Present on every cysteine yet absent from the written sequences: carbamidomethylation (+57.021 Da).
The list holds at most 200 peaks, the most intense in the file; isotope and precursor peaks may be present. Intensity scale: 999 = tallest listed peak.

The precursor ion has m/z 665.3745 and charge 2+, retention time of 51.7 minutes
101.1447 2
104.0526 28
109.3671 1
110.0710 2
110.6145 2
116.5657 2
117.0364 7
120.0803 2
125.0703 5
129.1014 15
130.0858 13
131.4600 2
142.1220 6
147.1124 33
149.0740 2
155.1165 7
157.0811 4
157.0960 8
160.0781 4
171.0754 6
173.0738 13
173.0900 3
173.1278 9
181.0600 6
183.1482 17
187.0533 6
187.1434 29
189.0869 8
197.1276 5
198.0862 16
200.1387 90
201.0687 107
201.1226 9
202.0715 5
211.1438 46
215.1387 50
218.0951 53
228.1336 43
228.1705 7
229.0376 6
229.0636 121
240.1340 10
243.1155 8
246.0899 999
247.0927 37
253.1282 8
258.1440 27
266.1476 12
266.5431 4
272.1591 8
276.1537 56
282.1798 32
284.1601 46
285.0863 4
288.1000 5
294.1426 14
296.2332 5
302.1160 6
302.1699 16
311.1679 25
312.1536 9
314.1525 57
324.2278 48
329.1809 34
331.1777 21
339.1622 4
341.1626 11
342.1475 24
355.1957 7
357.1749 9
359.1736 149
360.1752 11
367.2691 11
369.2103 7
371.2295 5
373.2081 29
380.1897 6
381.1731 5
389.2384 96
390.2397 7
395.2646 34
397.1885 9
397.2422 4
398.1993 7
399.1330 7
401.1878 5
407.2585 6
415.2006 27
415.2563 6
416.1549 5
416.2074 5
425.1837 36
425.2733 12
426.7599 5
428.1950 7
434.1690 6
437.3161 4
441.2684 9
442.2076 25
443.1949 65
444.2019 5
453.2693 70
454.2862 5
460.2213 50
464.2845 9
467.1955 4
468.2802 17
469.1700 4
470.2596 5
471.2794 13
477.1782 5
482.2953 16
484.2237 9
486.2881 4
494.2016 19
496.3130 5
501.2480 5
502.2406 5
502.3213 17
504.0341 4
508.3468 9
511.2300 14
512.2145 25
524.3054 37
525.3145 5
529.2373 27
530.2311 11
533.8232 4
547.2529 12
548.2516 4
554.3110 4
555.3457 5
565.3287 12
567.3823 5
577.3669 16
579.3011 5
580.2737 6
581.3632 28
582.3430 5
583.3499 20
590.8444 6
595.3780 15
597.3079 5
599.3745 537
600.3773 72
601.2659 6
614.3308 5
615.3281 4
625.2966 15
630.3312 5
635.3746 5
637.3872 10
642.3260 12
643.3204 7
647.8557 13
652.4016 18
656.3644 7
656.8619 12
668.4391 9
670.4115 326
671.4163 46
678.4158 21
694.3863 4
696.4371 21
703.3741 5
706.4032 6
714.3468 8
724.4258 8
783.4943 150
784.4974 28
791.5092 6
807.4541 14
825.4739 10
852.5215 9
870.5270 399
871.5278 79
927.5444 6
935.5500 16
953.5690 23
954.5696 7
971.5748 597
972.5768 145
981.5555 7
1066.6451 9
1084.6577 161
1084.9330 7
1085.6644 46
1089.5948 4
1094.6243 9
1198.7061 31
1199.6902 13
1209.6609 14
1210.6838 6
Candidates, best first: {"MNITSIAPLLEK": "99%"}
Chemical formula: C59H104N14O18S
Precursor mass error: -2.2 ppm
Cleavages seen: 11 of 11
Annotated peaks: imm. M (104.0526), y1-H2O (129.1014), y1-NH3 (130.0858), y1 (147.1124), internal TS-H2O (171.0754), internal SI-CO (173.1278), internal PL-CO (183.1482), internal IT-CO (187.1434), internal TS (189.0869), internal IT-H2O (197.1276), internal NI-CO (200.1387), internal SI (201.1226), internal PL (211.1438), internal IT (215.1387), a2 (218.0951), internal NI (228.1336), b2-NH3 (229.0636), b2 (246.0899), b2 isotope (247.0927), y2-H2O (258.1440), internal SIA (272.1591), y2 (276.1537), internal IAP (282.1798), internal ITS-H2O (284.1601), internal ITS (302.1699), internal NIT-H2O (311.1679), internal PLL (324.2278), internal NIT (329.1809), a3 (331.1777), b3-H2O (341.1626), b3-NH3 (342.1475), b3 (359.1736), b3 isotope (360.1752), internal SIAP (369.2103), y3-H2O (371.2295), internal TSIA (373.2081), y3 (389.2384), y3 isotope (390.2397), internal IAPL (395.2646), internal ITSI (415.2563), y8-H2O++ (426.7599), b4-H2O (442.2076), b4-NH3 (443.1949), b4-NH3 isotope (444.2019), internal PLLE (453.2693), b4 (460.2213), y9++ (486.2881), y4 (502.3213), b5-H2O (529.2373), b5-NH3 (530.2311), y10-H2O++ (533.8232), b5 (547.2529), b5 isotope (548.2516), y5-H2O (581.3632), y5-NH3 (582.3430), y11-H2O++ (590.8444), y5 (599.3745), y5 isotope (600.3773), b6-H2O (642.3260), y6-H2O (652.4016), prec-H2O++ (656.3644), prec-NH3++ (656.8619), y6 (670.4115), y6 isotope (671.4163), b7-NH3 (714.3468), y7 (783.4943), y7 isotope (784.4974), y8-H2O (852.5215), y8 (870.5270), y8 isotope (871.5278), y9-H2O (953.5690), y9-H2O isotope (954.5696), y9 (971.5748), y9 isotope (972.5768), y10-H2O (1066.6451), y10 (1084.6577), y10 isotope (1085.6644), y11 (1198.7061)

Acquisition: Recorded for this sample: run type: standard. MS2 fragmentation method: HCD. These are synthetic peptides, not a digest.